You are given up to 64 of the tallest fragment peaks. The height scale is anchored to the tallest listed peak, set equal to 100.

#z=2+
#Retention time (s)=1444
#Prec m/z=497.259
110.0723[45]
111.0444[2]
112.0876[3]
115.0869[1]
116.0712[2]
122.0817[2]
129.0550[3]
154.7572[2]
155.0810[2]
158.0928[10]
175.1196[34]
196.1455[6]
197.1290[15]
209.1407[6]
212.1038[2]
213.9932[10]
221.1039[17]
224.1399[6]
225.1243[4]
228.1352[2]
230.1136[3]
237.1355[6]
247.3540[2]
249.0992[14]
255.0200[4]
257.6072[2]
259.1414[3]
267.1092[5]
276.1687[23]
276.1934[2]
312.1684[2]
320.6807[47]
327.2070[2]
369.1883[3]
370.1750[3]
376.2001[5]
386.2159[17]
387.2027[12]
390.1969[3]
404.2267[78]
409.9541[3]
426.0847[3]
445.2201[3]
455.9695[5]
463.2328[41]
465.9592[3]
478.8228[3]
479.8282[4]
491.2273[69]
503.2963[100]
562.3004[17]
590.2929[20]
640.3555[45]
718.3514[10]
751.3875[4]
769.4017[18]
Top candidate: (-17.03)-QLEHVQTR
Assignment confidence: very high, 99%
Close rivals: none in contention
Modifications: cyclisation to pyroglutamate on the N-terminus; Calculated mass: 992.5039 Da; Bonds covered: 6 of 7; Protein match: E3 ubiquitin-protein ligase BRE1B (RNF40, O75150); Location: 876-883; Residues whose order the peaks leave open: Q1-L2
Labelled peaks: 110.0723 [H immonium], 112.0876 [R-NH3 immonium], 158.0928 [y_1-NH3], 175.1196 [y_1], 197.1290 [a_2], 209.1407 [int(HV-CO)], 212.1038 [int(QT-H2O)], 225.1243 [b_2], 228.1352 [int(VQ)], 230.1136 [int(QT)], 237.1355 [int(HV)], 249.0992 [int(EH-H2O)], 259.1414 [y_2-NH3], 267.1092 [int(EH)], 276.1687 [y_2], 312.1684 [y_5-NH3^2], 320.6807 [y_5^2], 376.2001 [y_6-H2O^2], 386.2159 [y_3-H2O], 387.2027 [y_3-NH3], 404.2267 [y_3], 463.2328 [a_4], 491.2273 [b_4], 503.2963 [y_4], 562.3004 [a_5], 590.2929 [b_5], 640.3555 [y_5], 718.3514 [b_6], 751.3875 [y_6-H2O], 769.4017 [y_6]

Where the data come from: The sample was prepared from Homo sapiens. The experiment used HCD for fragmentation.